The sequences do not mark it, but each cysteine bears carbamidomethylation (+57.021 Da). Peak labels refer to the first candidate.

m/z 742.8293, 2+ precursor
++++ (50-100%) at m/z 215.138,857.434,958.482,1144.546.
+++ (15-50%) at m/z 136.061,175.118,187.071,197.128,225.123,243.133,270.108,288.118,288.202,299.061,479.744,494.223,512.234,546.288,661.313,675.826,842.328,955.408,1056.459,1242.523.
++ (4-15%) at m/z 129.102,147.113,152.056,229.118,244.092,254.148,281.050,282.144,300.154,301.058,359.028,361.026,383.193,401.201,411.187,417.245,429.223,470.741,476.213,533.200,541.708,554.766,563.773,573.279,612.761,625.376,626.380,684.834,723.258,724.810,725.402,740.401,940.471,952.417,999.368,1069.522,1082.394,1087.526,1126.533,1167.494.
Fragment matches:
- 175.118: y1+
- 187.071: GE internal
- 215.138: a2+
- 225.123: b2-H2O+
- 243.133: b2+
- 270.108: GET-H2O internal
- 282.144: b3-H2O+
- 288.118: GET internal
- 288.202: y2+
- 300.154: b3+
- 401.201: LGET internal
- 411.187: b4-H2O+
- 417.245: y3+
- 429.223: y7-H3PO4++
- 479.744: y8-H3PO4++
- 512.234: b5-H2O+
- 546.288: y4+
- 612.761: y10-H2O++
- 661.313: y5+
- 842.328: y6+
- 857.434: y7-H3PO4+
- 955.408: y7+
- 958.482: y8-H3PO4+
- 1056.459: y8+
- 1087.526: y9-H3PO4+
- 1144.546: y10-H3PO4+
- 1167.494: y9-H2O+
- 1242.523: y10+
Top candidate: ELGETLT[+79.9663]DEELR
Confidence: confident
Modifications: phosphorylation on T7; Formula: C58H98N15O28P; Calculated monoisotopic mass: 1483.6443 Da; Precursor error: -0.2 ppm; Explained intensity: 71%; Bonds covered: 10 of 11; Observed mass: 1483.644 Da

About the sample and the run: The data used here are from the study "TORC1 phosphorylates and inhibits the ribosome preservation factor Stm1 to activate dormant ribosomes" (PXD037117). Species listed for the study: Saccharomyces cerevisiae and Homo sapiens. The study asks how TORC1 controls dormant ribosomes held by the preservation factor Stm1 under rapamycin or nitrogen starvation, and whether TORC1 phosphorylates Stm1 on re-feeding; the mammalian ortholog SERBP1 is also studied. Experimental condition: extract: phosphopeptides (Fe(III)-IMAC enrichment). Analysis was carried out on Orbitrap Fusion Lumos.